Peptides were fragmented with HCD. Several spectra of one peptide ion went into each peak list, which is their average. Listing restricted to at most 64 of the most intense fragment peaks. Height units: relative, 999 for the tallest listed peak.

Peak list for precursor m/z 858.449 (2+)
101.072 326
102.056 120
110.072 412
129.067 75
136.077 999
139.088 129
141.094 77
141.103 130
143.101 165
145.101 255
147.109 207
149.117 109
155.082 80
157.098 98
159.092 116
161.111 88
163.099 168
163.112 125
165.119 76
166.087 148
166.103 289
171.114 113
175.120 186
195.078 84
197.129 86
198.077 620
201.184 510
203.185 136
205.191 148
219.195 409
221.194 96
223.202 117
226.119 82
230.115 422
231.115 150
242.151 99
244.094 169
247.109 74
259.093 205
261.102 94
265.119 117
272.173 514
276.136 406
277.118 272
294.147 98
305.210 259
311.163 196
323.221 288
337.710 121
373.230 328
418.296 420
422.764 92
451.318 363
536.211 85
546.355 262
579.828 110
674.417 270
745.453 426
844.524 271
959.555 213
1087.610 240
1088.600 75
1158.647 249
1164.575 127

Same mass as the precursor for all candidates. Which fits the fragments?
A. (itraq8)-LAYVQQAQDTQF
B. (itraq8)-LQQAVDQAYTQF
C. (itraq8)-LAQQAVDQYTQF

Chosen: B ((itraq8)-LQQAVDQAYTQF). Matched ions (b and y): 3 for A, 10 for B and 5 for C.

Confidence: 99%
Annotation: 166.087: y1, 294.147: y2, 418.296: b1, 546.355: b2, 674.417: b3, 745.453: b4, 844.524: b5, 959.555: b6, 1087.610: b7, 1158.647: b8, 276.136: y2-H2O, 277.118: y2-NH3, 101.072: imm. Q, 136.077: imm. Y, 305.210: cleaved tag, 1088.600: b7 isotope